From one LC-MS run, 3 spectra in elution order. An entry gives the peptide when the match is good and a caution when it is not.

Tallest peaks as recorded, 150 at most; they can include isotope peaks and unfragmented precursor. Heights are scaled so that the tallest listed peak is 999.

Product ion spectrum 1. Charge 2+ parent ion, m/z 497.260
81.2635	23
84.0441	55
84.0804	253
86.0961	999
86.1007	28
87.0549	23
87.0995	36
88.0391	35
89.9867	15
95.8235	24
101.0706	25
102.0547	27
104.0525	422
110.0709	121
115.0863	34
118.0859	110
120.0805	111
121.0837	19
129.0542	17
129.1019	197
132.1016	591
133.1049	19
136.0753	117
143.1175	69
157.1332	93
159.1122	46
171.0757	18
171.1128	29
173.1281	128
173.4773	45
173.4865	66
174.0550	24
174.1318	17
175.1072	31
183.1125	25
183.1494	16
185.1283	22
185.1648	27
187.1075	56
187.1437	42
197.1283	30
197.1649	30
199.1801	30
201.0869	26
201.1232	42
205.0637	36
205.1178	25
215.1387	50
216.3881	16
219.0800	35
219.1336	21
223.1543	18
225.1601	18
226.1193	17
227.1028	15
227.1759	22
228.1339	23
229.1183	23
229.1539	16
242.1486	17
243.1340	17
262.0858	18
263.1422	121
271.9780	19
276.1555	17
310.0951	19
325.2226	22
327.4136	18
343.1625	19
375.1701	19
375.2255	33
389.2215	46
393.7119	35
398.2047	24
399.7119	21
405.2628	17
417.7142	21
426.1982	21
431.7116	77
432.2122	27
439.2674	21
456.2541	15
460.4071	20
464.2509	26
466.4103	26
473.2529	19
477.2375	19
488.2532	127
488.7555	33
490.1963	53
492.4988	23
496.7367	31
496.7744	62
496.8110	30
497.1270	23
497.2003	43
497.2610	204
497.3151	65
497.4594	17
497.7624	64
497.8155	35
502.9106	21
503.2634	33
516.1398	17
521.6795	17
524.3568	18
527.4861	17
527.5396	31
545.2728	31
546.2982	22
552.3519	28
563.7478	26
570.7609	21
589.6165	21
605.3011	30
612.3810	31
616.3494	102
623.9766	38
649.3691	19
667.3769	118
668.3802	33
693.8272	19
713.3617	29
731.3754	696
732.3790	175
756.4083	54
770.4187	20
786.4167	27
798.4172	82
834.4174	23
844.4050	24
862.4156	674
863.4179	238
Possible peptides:
1. KLM[Oxidation]GGLDML (0.85)
Assigned peaks: 132.10 = y1, 263.14 = y2, 605.30 = y6, 389.22 = b3, 503.26 = b5, 616.35 = b6, 731.38 = b7, 862.42 = b8, 431.71 = b8^2, 225.16 = b2-17, 325.22 = b3-64, 439.27 = b5-64, 552.35 = b6-64, 667.38 = b7-64, 713.36 = b7-18, 798.42 = b8-64, 844.41 = b8-18, 834.42 = a8, 488.25 = parent-18^2, 497.26 = parent^2, 143.12 = int. GL-28, 171.11 = int. GL, 201.12 = int. LD-28, 205.06 = int. M[Oxidation]G, 228.13 = int. GGL, 229.12 = int. LD, 262.09 = int. M[Oxidation]GG, 343.16 = int. GGLD, 375.17 = int. LM[Oxidation]GG, 84.08 = K-17 immonium, 86.10 = L/I immonium, 88.04 = D immonium, 104.05 = M immonium, 87.10 = L/I immonium+i, 133.10 = y1+i, 432.21 = b8^2+i, 488.76 = parent-18^2+i, 497.76 = parent^2+i, 668.38 = b7-64+i, 732.38 = b7+i, 863.42 = b8+i

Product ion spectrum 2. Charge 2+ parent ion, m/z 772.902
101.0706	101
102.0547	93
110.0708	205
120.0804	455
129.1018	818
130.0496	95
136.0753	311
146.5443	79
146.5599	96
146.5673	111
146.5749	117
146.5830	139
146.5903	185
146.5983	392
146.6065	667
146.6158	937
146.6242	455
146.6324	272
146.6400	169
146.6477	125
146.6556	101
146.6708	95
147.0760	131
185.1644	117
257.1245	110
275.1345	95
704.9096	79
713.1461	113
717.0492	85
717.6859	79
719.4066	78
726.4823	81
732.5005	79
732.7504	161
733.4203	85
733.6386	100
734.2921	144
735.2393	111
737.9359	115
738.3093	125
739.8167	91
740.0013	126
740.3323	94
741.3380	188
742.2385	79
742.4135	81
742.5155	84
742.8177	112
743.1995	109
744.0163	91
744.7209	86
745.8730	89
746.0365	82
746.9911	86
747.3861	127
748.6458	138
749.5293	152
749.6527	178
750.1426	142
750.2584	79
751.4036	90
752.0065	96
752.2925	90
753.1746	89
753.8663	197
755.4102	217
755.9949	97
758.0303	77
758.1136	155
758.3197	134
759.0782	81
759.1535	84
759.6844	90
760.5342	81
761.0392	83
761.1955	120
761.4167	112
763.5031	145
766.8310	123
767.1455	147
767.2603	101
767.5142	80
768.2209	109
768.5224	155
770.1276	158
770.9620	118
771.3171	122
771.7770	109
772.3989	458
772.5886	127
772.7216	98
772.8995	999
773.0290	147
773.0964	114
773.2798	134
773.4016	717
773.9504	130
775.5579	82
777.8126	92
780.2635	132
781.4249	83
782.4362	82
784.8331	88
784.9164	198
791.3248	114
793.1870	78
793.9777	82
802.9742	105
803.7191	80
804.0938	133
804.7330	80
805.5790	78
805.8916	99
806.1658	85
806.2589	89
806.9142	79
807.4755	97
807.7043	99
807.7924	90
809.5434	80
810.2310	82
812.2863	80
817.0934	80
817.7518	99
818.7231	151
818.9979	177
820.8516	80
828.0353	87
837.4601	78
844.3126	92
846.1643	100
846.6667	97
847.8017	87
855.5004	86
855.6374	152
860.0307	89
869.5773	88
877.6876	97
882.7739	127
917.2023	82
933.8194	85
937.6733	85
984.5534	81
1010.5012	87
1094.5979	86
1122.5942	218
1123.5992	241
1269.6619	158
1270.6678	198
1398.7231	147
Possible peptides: unidentified

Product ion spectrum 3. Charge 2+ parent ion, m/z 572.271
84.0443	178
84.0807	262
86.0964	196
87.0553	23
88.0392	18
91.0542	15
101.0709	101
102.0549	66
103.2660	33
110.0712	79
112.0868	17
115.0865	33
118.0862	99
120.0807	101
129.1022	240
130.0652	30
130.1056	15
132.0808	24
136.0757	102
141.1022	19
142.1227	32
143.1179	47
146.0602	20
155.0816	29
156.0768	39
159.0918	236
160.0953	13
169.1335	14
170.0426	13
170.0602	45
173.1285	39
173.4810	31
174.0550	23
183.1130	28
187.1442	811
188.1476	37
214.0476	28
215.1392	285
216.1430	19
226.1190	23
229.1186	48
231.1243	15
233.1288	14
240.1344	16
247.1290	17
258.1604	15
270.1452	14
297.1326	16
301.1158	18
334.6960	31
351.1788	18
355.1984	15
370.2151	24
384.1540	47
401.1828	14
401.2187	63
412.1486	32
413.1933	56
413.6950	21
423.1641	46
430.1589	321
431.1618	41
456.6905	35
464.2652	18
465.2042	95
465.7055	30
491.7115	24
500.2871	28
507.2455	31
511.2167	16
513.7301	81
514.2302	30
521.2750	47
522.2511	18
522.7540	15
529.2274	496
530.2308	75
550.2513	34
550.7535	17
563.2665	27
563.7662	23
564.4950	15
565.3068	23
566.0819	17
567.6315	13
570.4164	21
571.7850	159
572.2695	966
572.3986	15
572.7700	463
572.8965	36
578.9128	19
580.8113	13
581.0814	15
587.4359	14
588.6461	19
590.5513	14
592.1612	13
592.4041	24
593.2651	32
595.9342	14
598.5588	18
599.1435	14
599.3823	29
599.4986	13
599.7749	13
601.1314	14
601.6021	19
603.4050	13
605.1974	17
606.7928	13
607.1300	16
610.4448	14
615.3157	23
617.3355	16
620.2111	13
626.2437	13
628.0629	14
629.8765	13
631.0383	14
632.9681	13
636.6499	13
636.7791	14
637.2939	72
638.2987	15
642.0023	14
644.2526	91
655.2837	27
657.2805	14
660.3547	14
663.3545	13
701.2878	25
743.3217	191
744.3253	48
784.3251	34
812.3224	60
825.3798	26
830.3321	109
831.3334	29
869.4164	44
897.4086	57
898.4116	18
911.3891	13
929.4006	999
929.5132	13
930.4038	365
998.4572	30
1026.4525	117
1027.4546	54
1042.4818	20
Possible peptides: unassigned

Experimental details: Source organism: Homo sapiens. Experimental condition: run type: fraction series; strain: SK-N-MC expressing HLA-A*02:01; material: cells; health: Ewing sarcoma; treatment: interferon gamma; dose: 100 IU/mL; time: 24 h; extract: HLA class I peptides (bb7.2 immunoprecipitation); fraction: 9. No protease was used to prepare these peptides. Note that the data were acquired on Orbitrap Fusion with HCD fragmentation.